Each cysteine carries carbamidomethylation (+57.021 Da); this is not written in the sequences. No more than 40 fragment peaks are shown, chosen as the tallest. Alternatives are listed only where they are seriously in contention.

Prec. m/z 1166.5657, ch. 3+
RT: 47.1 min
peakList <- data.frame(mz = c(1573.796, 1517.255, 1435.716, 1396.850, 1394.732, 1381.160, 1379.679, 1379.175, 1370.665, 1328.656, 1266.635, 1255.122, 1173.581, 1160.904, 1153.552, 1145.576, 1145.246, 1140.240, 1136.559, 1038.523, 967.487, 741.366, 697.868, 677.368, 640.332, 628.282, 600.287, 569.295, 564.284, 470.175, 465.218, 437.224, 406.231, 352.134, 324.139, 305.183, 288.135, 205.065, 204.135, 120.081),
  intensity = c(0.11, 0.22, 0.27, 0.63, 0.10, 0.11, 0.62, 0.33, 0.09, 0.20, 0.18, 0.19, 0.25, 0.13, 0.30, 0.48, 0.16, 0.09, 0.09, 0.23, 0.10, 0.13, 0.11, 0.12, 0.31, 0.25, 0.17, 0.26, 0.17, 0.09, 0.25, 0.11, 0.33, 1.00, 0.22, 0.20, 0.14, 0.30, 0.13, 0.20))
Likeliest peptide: M[Oxidation]GFLYLTFYGHTWQVQDKIDANNVAYTTGK - almost certain
Modified residues: oxidation on M1; Calculated monoisotopic mass: 3496.6762 Da; Precursor error: -0.3 ppm; Bonds covered: 18 of 29; From protein: Gamma-butyrobetaine dioxygenase (BBOX1, O75936); Location: 169-198; Precursor neutral mass: 3496.675 Da; Order taken from the database: M1-G2, G10-D17, N22-V24, G29-K30
Interpreted peaks:
- y2, 204.135
- y3, 305.183
- y4, 406.231
- y5, 569.295
- y6, 640.332
- y9, 967.487
- y10, 1038.523
- y11, 1153.552
- y12, 1266.635
- y13, 1394.732
- y13²⁺, 697.868
- y21²⁺, 1173.581
- y22²⁺, 1255.122
- y23²⁺, 1328.656
- y24²⁺, 1379.175
- y25²⁺, 1435.716
- y26²⁺, 1517.255
- y27²⁺, 1573.796
- b2, 205.065
- b3, 352.134
- b4, 465.218
- b5, 628.282
- b6, 741.366
- y20-NH3²⁺, 1136.559
- y24-NH3²⁺, 1370.665
- b3-CH4SO, 288.135
- b5-CH4SO, 564.284
- b6-CH4SO, 677.368
- b10-CH4SO, 1145.576
- a3, 324.139
- a4, 437.224
- a5, 600.287
- p-NH3³⁺, 1160.904
- immonium F, 120.081
- y24²⁺ 13C, 1379.679

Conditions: Taxon: Homo sapiens. The protein sample was treated with trypsin for digestion. Frag. method: HCD.